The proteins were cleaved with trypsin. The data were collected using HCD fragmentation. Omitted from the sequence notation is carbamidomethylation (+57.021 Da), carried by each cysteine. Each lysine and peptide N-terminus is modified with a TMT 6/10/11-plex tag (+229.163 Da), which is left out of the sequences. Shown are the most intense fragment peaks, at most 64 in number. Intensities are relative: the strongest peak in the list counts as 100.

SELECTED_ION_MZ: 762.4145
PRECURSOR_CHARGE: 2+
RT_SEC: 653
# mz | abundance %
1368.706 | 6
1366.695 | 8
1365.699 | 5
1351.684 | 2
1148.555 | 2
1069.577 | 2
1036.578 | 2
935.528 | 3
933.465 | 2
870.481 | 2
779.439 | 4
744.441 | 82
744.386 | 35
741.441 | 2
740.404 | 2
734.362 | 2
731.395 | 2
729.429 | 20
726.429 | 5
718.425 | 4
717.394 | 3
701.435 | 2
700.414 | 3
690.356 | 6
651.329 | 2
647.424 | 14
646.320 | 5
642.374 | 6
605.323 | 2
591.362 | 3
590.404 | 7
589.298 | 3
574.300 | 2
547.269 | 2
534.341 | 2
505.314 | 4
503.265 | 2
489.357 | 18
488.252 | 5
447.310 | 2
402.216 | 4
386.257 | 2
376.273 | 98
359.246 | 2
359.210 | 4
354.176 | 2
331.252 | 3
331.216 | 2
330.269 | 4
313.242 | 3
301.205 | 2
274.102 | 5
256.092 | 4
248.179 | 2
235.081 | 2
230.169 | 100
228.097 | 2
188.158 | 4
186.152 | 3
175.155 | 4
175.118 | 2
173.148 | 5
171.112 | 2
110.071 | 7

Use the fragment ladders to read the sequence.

The neutral mass calculated from the precursor m/z 762.4145 and charge 2+ is 1522.814 Da.

y ladder (C-terminus first), start = water + proton (19.018):
y1 376.273: +357.255 = K(+229.16)
y3 591.362: +215.089 = a gap that could be N + T, or Q + S
y5 779.439: +188.077 = a gap that could be G + M, or S + T
y? 935.528: +156.089 = a gap that could be R, or G + V
y? 1036.578: +101.050 = T
From the final y ion to the full peptide (MH+): 487.24 = tentatively E + E, after taking off the terminal +229.16

b series, read from the N-terminus, beginning at a proton (1.007):
b1 359.210: +358.203 = E with the terminal +229.16
b2 488.252: +129.042 = E
b3 589.298: +101.046 = T
b4 646.320: +57.022 = G
b? 933.465: +287.145 = a gap that could be M + R, or T + W
b? 1148.555: +215.090 = a gap that could be N + T, or Q + S
The whole peptide (MH+ - H2O) lies 357.26 above the last b ion, matching K(+229.16)

Across the two ladders, b 646.320 to the complement of y 779.439: 99.07 = V

Partial sequence: EETGV[188.077 Da][215.090 Da]K.

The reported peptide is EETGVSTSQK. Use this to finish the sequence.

188.077 Da is ST, whose residues add up to 188.080.
215.090 Da is SQ, whose residues add up to 215.091.
Peptide mass: 1522.824 Da (calculated).

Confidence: 0.99
Peak annotations:
- 230.169: whole tag
- 331.216: a(1)
- 359.210: b(1)
- 359.246: y(1)-NH3
- 376.273: y(1)
- 488.252: b(2)
- 589.298: b(3)
- 591.362: y(3)
- 646.320: b(4)
- 779.439: y(5)
- 933.465: b(7)
- 935.528: y(7)
- 1036.578: y(8)
- 1148.555: b(9)